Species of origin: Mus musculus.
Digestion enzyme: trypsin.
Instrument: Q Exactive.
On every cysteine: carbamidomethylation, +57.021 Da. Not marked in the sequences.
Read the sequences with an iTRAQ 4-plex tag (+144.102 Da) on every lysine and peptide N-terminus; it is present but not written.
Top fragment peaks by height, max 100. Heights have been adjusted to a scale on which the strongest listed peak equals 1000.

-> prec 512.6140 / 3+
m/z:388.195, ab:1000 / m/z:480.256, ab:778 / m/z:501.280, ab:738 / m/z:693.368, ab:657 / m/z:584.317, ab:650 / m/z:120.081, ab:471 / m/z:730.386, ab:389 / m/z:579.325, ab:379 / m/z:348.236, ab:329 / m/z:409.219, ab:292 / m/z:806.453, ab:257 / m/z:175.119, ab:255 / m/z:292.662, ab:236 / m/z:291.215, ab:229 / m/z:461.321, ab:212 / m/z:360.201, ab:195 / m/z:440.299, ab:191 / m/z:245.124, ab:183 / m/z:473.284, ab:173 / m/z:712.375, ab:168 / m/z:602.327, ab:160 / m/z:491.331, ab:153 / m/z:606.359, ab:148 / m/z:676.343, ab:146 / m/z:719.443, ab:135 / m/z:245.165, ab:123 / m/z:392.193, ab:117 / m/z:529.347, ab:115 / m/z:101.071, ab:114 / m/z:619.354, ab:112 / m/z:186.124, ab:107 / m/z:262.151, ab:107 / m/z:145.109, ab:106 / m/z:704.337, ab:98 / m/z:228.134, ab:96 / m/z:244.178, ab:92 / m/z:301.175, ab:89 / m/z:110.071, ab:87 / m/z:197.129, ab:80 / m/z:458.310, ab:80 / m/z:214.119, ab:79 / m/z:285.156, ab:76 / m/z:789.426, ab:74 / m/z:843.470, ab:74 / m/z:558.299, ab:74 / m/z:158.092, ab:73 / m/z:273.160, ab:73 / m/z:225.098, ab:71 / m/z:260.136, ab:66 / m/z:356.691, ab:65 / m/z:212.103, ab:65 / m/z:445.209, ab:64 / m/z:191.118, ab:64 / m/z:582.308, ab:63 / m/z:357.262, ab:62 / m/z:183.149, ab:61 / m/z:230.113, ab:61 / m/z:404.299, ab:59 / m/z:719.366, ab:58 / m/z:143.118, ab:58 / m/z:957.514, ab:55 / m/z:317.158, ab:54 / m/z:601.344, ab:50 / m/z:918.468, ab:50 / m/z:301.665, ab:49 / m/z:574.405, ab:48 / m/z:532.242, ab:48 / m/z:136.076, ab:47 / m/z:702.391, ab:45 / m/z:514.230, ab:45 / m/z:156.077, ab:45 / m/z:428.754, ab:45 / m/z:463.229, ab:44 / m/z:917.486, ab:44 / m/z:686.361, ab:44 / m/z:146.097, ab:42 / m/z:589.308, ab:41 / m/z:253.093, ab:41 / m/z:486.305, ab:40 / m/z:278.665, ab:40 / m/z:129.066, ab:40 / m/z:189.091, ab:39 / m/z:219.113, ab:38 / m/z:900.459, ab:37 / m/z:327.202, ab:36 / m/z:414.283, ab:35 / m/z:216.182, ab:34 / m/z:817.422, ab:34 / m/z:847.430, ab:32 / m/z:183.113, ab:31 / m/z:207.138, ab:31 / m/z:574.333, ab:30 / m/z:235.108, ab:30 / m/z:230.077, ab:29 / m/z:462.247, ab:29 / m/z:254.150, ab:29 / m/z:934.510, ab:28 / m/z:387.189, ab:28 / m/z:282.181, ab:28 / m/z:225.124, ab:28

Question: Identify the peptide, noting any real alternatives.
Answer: DGALTQLNVAFSR
Confidence: 0.99

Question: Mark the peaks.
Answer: 101.071 immonium Q, 120.081 immonium F, 129.066 int. GA, 145.109 whole tag, 158.092 y1-NH3+, 175.119 y1+, 186.124 int. NV-CO, 191.118 int. AF-CO, 212.103 int. TQ-H2O, 214.119 int. NV, 219.113 int. AF, 228.134 int. LN, 230.113 int. TQ, 235.108 int. FS, 245.124 y2-NH3+, 260.136 b1+, 262.151 y2+, 285.156 int. NVA, 317.158 b2+, 327.202 int. LNV, 360.201 a3+, 388.195 b3+, 392.193 y3-NH3+, 409.219 y3+, 462.247 y4-H2O+, 463.229 y4-NH3+, 473.284 a4+, 480.256 y4+, 501.280 b4+, 574.333 a5+, 579.325 y5+, 584.317 b5-H2O+, 601.344 y11-H2O++, 602.327 b5+, 676.343 y6-NH3+, 693.368 y6+, 702.391 a6+, 712.375 b6-H2O+, 730.386 b6+, 789.426 y7-NH3+, 806.453 y7+, 843.470 b7+, 917.486 y8-NH3+, 934.510 y8+, 957.514 b8+

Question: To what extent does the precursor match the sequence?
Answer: Theoretical m/z 512.6148; mass error -1.5 ppm.

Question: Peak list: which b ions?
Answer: b1, b2, b3, b4, b5, b6, b7 and b8.

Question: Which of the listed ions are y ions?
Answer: y1, y2, y3, y4, y5, y6, y7 and y8.